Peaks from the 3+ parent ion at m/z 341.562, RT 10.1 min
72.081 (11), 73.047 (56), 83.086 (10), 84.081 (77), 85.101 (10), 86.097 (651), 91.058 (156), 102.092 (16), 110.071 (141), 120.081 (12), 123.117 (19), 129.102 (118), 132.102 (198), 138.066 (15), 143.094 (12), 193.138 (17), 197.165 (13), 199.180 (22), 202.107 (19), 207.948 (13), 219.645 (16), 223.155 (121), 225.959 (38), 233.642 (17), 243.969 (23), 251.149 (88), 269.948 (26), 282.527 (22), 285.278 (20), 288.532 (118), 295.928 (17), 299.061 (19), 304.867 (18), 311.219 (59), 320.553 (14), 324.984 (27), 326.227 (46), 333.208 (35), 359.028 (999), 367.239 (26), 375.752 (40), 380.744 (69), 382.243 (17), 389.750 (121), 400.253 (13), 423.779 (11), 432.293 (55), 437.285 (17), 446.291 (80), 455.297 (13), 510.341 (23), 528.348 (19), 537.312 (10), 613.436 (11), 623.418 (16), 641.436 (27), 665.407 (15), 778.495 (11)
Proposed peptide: HIKSAKLLI (almost certain, 98%)
Modified residues: none | Theoretical neutral mass: 1021.6648 Da | Backbone bonds with an ion: 6 of 8 | Organism: Homo sapiens | Order not shown by the fragments: H1-I2, K3-S4
Peak identities: {"y1": 132.102, "b2": 251.149, "b4++": 233.642, "b5": 537.312, "b6": 665.407, "b6++": 333.208, "b7": 778.495, "b7++": 389.750, "b8++": 446.291, "b7-H2O++": 380.744, "b8-H2O++": 437.285, "a2": 223.155, "internal IKSA": 400.253, "imm K-NH3": 84.081, "imm L/I": 86.097, "imm H": 110.071}

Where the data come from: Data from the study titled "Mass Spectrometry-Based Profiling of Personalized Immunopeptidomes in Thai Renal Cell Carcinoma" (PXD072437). The sample originates from Homo sapiens. Sample conditions: material: kidney tumour tissue; clinical group: renal cell carcinoma; extract: HLA class I immunopeptides (W6/32 immunoprecipitation); fraction: 3. Digestion protocol: none (no protease). Data acquired on Q Exactive HF.